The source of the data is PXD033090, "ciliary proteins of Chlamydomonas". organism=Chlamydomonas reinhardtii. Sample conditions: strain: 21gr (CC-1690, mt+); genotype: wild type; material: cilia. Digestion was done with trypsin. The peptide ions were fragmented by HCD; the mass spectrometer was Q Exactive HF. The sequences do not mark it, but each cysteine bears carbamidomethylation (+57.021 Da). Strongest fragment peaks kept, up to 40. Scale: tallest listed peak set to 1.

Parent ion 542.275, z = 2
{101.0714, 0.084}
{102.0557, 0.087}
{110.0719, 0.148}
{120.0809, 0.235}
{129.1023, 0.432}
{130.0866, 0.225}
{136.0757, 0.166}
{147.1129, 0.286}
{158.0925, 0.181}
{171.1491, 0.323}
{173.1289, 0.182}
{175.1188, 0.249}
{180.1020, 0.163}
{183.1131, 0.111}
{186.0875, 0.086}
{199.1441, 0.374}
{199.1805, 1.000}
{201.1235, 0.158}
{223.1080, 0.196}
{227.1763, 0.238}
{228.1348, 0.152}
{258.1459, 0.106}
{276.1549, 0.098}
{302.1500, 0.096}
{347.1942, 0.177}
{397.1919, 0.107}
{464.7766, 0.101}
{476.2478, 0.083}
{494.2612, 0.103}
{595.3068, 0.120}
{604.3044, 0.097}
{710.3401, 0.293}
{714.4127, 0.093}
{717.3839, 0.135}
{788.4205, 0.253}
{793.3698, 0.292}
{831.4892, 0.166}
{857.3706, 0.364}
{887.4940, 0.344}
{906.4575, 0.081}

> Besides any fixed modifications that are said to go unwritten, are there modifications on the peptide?
Yes, specifically oxidation on M3.

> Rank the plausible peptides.
LLM[+15.9949]DTFAEK
Estimated confidence: very strong
Lower-ranked matches: nothing close

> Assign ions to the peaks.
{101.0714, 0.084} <none>
{102.0557, 0.087} <E immonium>
{110.0719, 0.148} <none>
{120.0809, 0.235} <F immonium>
{129.1023, 0.432} <y1-18>
{130.0866, 0.225} <y1-17>
{136.0757, 0.166} <none>
{147.1129, 0.286} <y1>
{158.0925, 0.181} <none>
{171.1491, 0.323} <none>
{173.1289, 0.182} <none>
{175.1188, 0.249} <none>
{180.1020, 0.163} <none>
{183.1131, 0.111} <none>
{186.0875, 0.086} <none>
{199.1441, 0.374} <none>
{199.1805, 1.000} <a2>
{201.1235, 0.158} <none>
{223.1080, 0.196} <none>
{227.1763, 0.238} <b2>
{228.1348, 0.152} <none>
{258.1459, 0.106} <y2-18>
{276.1549, 0.098} <y2>
{302.1500, 0.096} <none>
{347.1942, 0.177} <y3>
{397.1919, 0.107} <none>
{464.7766, 0.101} <none>
{476.2478, 0.083} <y4-18>
{494.2612, 0.103} <y4>
{595.3068, 0.120} <y5>
{604.3044, 0.097} <none>
{710.3401, 0.293} <y6>
{714.4127, 0.093} <none>
{717.3839, 0.135} <none>
{788.4205, 0.253} <none>
{793.3698, 0.292} <y7-64>
{831.4892, 0.166} <none>
{857.3706, 0.364} <y7>
{887.4940, 0.344} <none>
{906.4575, 0.081} <y8-64>

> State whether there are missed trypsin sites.
The peptide contains none.

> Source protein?
Dynein gamma chain, flagellar outer arm (ODA2, Q39575), residues 4109 to 4117; the same sequence is also encoded elsewhere (other genes: 1).